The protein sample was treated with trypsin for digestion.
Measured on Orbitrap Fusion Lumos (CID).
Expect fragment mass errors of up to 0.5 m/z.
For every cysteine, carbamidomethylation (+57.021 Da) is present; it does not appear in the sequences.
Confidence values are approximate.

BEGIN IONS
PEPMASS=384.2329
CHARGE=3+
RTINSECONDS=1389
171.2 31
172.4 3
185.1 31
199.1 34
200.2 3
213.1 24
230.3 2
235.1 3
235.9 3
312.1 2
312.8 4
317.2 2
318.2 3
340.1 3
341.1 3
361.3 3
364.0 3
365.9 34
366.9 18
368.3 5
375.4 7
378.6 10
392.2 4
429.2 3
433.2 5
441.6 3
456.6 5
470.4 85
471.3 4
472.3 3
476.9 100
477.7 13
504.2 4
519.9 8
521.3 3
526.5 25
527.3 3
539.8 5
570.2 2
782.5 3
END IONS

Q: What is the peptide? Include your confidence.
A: VVAVYVSTGKK
Probability: 99%

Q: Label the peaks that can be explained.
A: {"171.2": "a2", "185.1": "b4^2", "199.1": "b2", "378.6": "precursor-18^3", "433.2": "y4", "476.9": "y9^2", "526.5": "y10^2", "782.5": "y7"}

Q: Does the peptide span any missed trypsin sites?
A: Yes; the enzyme missed 1, after K10.

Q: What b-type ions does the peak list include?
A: b2 and b4.